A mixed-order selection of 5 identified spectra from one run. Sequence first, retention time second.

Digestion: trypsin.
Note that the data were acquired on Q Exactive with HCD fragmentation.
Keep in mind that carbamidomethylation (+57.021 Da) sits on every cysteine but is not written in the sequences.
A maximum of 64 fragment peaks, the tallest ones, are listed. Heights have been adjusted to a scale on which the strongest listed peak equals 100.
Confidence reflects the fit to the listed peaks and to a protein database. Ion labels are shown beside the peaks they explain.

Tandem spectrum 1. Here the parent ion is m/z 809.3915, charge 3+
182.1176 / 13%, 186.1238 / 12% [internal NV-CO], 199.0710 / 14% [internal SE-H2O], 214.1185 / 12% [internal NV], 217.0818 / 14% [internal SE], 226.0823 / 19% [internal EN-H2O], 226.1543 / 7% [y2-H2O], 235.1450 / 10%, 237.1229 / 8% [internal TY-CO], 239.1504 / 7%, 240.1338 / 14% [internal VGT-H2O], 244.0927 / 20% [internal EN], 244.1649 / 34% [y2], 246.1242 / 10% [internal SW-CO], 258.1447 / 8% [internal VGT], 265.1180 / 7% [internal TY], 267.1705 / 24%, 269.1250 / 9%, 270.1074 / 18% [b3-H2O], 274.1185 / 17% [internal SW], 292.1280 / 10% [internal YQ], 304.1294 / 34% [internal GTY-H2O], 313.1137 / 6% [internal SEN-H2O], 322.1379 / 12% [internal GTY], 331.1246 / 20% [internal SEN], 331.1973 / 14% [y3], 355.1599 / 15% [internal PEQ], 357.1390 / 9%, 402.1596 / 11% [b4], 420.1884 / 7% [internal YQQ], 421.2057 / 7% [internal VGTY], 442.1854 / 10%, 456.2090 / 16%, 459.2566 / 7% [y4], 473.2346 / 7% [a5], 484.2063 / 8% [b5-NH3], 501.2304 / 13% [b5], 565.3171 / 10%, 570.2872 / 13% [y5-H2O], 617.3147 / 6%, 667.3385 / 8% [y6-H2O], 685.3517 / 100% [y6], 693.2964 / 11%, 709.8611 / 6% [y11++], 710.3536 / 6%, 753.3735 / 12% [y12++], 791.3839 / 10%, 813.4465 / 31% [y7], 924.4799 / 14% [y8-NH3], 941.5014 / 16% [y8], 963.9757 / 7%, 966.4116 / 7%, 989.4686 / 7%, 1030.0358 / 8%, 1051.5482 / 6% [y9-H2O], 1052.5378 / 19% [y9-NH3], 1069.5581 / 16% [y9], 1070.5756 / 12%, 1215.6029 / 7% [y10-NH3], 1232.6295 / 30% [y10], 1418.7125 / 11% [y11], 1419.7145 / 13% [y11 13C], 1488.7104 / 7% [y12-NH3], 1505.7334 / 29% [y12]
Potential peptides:
  ASENVGTYVSWYQQKPEQSPK | 0.99
Recorded at 44.7 min

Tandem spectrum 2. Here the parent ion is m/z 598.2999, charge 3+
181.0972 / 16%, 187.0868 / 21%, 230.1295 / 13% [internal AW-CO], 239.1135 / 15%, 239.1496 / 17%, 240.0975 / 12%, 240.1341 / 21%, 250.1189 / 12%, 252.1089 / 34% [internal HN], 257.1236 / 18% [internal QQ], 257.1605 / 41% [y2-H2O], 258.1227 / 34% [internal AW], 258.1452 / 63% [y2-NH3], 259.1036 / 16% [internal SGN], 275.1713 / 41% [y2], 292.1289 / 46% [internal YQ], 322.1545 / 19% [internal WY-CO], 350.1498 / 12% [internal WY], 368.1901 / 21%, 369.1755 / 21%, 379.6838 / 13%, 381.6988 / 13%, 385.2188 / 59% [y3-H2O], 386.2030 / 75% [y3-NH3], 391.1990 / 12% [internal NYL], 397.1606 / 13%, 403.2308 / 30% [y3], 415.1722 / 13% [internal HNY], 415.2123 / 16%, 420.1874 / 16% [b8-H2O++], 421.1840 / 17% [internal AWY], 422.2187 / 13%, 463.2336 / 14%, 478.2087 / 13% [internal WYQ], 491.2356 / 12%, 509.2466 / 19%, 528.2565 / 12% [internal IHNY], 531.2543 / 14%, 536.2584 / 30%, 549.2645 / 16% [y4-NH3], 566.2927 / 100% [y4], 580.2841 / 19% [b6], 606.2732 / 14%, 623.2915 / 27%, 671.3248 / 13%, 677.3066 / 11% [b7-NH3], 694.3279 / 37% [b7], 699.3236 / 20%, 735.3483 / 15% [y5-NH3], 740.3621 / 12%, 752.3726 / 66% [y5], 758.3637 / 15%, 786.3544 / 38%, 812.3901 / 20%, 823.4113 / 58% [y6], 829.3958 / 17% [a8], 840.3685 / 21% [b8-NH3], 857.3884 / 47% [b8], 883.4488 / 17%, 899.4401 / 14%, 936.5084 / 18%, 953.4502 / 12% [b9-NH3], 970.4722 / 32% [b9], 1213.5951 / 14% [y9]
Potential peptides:
  ASGNIHNYLAWYQQK | 0.99
Recorded at 47.8 min

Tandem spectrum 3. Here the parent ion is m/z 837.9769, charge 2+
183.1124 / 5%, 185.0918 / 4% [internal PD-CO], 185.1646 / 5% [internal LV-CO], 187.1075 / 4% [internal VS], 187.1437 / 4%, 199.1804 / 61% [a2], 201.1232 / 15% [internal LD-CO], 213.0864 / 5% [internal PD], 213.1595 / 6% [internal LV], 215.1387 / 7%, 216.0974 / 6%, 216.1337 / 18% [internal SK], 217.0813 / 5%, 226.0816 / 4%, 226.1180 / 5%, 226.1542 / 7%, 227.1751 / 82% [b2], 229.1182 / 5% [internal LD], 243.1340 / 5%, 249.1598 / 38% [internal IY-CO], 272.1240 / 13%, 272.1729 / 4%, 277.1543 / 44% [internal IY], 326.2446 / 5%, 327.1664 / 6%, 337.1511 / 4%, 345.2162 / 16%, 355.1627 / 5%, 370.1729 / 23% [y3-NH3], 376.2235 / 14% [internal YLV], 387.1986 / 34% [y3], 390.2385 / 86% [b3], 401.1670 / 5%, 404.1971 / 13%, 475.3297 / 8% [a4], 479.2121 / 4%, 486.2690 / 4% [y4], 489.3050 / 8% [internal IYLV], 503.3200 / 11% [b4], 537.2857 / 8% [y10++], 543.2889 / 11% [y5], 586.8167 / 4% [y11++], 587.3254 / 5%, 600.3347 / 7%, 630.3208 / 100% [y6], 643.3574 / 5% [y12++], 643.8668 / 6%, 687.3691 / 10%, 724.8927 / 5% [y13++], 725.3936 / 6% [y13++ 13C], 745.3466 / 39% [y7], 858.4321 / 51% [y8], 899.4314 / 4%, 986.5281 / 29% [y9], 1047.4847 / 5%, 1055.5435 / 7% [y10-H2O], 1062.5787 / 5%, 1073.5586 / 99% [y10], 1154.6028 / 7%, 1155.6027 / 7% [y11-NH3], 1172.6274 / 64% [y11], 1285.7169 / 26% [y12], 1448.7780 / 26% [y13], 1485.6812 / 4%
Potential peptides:
  LIYLVSKLDSGVPDR | 0.99
Recorded at 57.3 min

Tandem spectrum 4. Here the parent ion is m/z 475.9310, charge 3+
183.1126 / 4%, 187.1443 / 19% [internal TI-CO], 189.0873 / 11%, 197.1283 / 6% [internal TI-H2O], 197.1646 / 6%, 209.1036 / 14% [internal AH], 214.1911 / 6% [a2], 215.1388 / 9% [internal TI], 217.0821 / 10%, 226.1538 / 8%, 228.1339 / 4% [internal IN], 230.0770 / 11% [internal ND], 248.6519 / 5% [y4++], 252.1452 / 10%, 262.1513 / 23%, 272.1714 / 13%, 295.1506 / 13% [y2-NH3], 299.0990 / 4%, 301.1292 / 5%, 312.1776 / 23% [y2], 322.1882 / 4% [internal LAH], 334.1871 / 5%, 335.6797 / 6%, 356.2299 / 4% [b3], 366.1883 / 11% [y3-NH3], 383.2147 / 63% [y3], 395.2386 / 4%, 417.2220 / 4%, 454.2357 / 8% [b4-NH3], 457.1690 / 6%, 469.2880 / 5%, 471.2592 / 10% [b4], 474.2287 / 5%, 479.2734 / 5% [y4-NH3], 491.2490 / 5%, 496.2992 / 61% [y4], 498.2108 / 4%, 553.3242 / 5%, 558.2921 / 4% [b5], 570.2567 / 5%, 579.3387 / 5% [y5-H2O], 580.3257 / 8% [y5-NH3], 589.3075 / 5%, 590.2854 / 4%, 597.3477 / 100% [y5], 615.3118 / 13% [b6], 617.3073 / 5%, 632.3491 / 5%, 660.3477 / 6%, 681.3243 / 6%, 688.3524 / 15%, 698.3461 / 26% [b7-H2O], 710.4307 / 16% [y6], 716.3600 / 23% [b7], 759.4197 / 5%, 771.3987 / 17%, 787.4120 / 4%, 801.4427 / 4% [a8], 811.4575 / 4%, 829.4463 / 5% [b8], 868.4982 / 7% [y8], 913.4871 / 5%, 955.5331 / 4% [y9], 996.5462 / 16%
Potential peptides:
  KINDSGTITLAHR | 0.99
Recorded at 20.1 min

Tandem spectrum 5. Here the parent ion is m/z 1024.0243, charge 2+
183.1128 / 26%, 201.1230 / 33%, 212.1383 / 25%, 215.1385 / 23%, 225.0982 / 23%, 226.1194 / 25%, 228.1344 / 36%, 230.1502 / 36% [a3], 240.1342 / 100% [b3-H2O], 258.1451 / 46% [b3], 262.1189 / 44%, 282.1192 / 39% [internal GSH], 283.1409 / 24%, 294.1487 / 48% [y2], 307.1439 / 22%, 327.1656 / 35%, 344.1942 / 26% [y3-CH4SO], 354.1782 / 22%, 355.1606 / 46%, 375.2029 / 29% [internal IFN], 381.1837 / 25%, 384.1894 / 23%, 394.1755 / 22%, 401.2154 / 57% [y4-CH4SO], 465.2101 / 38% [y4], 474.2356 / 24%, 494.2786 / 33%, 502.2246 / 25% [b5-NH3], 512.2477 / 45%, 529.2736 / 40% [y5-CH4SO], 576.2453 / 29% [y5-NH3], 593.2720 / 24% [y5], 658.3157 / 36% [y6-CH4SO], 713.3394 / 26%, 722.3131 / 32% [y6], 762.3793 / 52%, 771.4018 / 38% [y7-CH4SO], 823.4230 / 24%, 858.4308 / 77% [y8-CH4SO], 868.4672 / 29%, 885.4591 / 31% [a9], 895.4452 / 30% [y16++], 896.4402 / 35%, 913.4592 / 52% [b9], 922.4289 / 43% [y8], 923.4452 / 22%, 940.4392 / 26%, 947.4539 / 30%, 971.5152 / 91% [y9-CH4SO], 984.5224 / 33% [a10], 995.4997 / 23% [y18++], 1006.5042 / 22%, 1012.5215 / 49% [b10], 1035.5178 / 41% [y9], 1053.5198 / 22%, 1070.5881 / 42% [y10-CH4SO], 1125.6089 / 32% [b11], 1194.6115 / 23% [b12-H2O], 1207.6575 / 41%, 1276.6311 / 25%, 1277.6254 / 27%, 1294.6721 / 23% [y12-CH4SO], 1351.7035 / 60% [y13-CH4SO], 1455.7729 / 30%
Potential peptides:
  GSIFNLGSHVLSLEQGNM(ox)K | 0.99
Recorded at 61.4 min